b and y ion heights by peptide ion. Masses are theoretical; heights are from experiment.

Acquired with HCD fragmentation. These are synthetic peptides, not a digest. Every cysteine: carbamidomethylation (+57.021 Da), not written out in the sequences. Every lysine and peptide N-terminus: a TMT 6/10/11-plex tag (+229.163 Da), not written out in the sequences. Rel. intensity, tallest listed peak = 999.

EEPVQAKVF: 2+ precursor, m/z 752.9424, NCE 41
359.213 819 b1
488.255 999 b2
585.308 330 b3
620.869 250 b7 2+
622.413 240 y3
670.403 40 b8 2+
684.377 340 b4
693.450 290 y4
812.435 509 b5
821.508 190 y5
883.472 260 b6
920.577 60 y6
1017.629 260 y7
1146.672 60 y8

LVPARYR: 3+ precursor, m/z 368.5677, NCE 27
175.119 290 y1
247.645 30 y3 2+
331.690 300 y5 2+
338.182 210 y2
343.254 879 b1
381.224 280 y6 2+
383.760 420 b5 2+
442.323 999 b2
465.292 100 b6 2+
610.413 40 b4
662.373 130 y5

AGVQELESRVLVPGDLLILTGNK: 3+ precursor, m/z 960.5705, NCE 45
301.207 360 b1
358.229 400 b2
376.276 579 y1
457.297 400 b3
490.319 160 y2
547.340 350 y3
585.356 280 b4
600.333 210 b9 2+
648.388 410 y4
649.867 130 b10 2+
706.409 190 b11 2+
714.398 639 b5
755.943 240 b12 2+
761.472 250 y5
827.482 340 b6
874.556 70 y6
890.494 999 b15 2+
947.036 130 b16 2+
956.525 320 b7
1003.578 140 b17 2+
1043.557 100 b8
1779.980 90 b15

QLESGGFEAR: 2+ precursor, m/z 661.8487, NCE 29
175.119 270 y1
246.156 999 y2
358.229 320 b1
471.313 150 b2
600.355 310 b3
636.310 30 y6
687.387 80 b4
723.342 290 y7
744.409 30 b5
801.430 180 b6
852.385 150 y8
948.499 190 b7
965.469 360 y9
1077.541 879 b8
1148.578 180 b9

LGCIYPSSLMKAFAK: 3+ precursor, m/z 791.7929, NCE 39
343.254 729 b1
376.276 999 y1
400.276 290 b2
447.313 490 y2
511.842 220 y5 2+
560.306 709 b3
577.362 310 y6 2+
594.381 509 y3
633.904 140 y7 2+
665.418 509 y4
673.390 869 b4
677.420 130 y8 2+
720.936 70 y9 2+
769.462 909 y10 2+
836.454 709 b5
850.994 360 y11 2+
854.980 320 b11 2+
890.499 210 b12 2+
907.536 90 y12 2+
933.507 20 b6
964.033 120 b13 2+
987.551 50 y13 2+
999.551 100 b14 2+
1016.062 230 y14 2+
1020.539 50 b7
1022.676 120 y5
1153.717 80 y6
1220.655 70 b9
1351.695 50 b10
1440.865 30 y9
1537.918 120 y10

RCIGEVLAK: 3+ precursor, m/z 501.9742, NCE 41
193.639 70 b1 2+
273.655 110 b2 2+
330.197 10 b3 2+
358.707 110 b4 2+
376.276 470 y1
386.271 80 b1
423.229 979 b5 2+
447.313 999 y2
472.763 200 b6 2+
546.302 20 b2
560.397 529 y3
564.823 50 b8 2+
659.465 120 y4
716.407 70 b4
788.508 20 y5
845.450 430 b5
944.518 130 b6
958.613 20 y7
1057.603 40 b7
1118.644 10 y8
1128.640 30 b8

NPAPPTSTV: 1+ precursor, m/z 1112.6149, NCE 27
344.213 200 b1
441.266 50 b2
504.266 10 y5
512.303 789 b3
601.319 999 y6
609.356 60 b4
672.356 10 y7
769.409 270 y8
807.456 50 b6
894.488 70 b7
995.536 50 b8

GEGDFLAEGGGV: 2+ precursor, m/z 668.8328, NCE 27
118.086 110 y1
175.108 290 y2
232.129 160 y3
289.151 350 y4
416.234 30 b2
418.193 250 y5
489.230 180 y6
588.283 180 b4
602.314 20 y7
735.351 559 b5
848.435 999 b6
919.472 869 b7
1048.515 639 b8
1105.536 190 b9
1162.558 110 b10
1219.579 100 b11

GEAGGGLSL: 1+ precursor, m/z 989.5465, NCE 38
219.134 40 y2
287.192 270 b1
416.234 999 b2
487.271 440 b3
544.293 370 b4
601.314 370 b5
658.336 859 b6
771.420 300 b7
858.452 160 b8

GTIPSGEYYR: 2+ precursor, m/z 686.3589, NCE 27
175.119 619 y1
287.192 150 b1
338.182 50 y2
388.239 390 b2
501.246 529 y3
501.323 999 b3
742.430 60 b6
774.342 30 y6
984.479 90 y8
1034.536 270 b8
1085.526 70 y9
1197.599 140 b9

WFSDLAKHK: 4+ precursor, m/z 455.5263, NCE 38
257.171 440 y2 2+
290.869 110 y3 3+
314.548 130 y4 3+
352.243 230 y5 3+
376.276 669 y1
390.585 20 y6 3+
416.250 280 b1
419.596 20 y7 3+
435.800 669 y3 2+
471.318 759 y4 2+
513.335 440 y2
527.860 270 y5 2+
563.318 240 b2
585.374 160 y6 2+
628.890 120 y7 2+
650.350 110 b3
653.882 210 b7 2+
702.424 70 y8 2+
765.377 999 b4
878.461 110 b5
949.498 30 b6

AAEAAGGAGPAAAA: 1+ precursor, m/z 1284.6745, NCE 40
301.207 490 b1
372.244 430 b2
400.219 10 y5
501.287 999 b3
572.324 539 b4
643.361 270 b5
700.383 270 b6
757.404 330 b7
828.441 120 b8
885.463 140 b9
982.516 10 b10
1053.553 30 b11

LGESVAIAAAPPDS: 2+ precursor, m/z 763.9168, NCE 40
221.077 40 y2
318.130 609 y3
343.254 80 b1
400.276 40 b2
415.182 999 y4
529.318 160 b3
616.350 240 b4
715.419 320 b5
786.456 649 b6
899.540 250 b7
970.577 260 b8
1041.614 140 b9
1112.651 20 b10